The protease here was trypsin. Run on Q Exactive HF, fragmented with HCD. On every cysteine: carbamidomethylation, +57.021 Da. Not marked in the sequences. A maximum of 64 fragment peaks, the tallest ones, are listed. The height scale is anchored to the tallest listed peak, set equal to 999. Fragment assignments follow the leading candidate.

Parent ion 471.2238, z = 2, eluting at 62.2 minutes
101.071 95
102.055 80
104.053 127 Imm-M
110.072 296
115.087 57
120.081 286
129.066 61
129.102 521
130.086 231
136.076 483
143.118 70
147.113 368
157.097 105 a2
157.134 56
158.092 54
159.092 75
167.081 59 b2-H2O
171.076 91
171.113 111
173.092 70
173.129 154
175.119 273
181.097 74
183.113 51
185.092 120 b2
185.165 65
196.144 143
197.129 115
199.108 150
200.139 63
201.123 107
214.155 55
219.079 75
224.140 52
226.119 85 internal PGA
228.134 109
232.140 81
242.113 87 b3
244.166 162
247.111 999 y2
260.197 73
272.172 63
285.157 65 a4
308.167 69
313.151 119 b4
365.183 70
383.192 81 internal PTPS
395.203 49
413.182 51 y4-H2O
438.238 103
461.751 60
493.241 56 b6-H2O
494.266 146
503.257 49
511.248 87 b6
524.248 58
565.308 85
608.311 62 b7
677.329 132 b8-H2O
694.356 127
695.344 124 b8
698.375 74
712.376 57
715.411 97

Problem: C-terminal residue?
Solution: M (methionine).

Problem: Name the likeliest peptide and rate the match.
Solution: SPGAPTPSPM 0.99

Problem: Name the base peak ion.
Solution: The peak at m/z 247.111 is y2: the last 2 residues (PM), charge 1+.

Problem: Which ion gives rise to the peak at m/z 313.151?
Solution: Peak m/z 313.151 -> b4: the first 4 residues (SPGA), charge 1+.

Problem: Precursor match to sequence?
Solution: The error is +0.7 ppm, given a calculated m/z of 471.2235.

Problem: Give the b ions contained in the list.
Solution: b2, b3, b4, b6, b7 and b8.